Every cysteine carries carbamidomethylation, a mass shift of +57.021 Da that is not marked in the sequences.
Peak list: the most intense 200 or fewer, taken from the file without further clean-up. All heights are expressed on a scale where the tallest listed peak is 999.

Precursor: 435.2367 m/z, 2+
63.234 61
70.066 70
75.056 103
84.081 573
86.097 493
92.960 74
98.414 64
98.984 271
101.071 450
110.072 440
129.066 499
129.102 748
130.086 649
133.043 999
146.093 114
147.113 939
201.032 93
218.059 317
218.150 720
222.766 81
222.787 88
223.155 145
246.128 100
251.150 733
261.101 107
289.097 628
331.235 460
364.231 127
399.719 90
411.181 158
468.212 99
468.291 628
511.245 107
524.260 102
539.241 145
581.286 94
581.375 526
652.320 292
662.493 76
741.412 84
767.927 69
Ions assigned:
* 147.113 = y1
* 218.150 = y2
* 331.235 = y3
* 468.291 = y4
* 581.375 = y5
* 741.412 = y6
* 399.719 = y7++
* 129.066 = b2
* 289.097 = b3
* 539.241 = b5
* 652.320 = b6
* 129.102 = y1-H2O
* 130.086 = y1-NH3
* 101.071 = a2
* 261.101 = a3
* 511.245 = a5
* 218.059 = GC internal
* 223.155 = IH-CO internal
* 251.150 = IH internal
* 411.181 = CIH internal
* 84.081 = immonium K-NH3
* 86.097 = immonium L/I
* 110.072 = immonium H
* 133.043 = immonium C(cam)
Likeliest peptide: AGCIHLAK - firm
Modifications: only the fixed ones | Precursor error: -0.1 ppm | Cleavages seen: 7 of 7 | Measured neutral mass: 868.459 Da | Order not fixed by the main ion series: none

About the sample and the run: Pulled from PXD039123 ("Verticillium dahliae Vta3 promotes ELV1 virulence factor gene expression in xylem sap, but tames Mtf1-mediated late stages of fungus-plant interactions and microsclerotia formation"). Sample: Verticillium dahliae JR2. Recorded for this sample: strain: JR2; material: mycelium; medium: potato dextrose medium; time: 5 days growth; extract: GFP-Trap pull-down eluate. Enzyme used for proteolysis: trypsin. The instrument in this experiment was Q Exactive HF. Note that fragments of known charge are reported as if singly charged.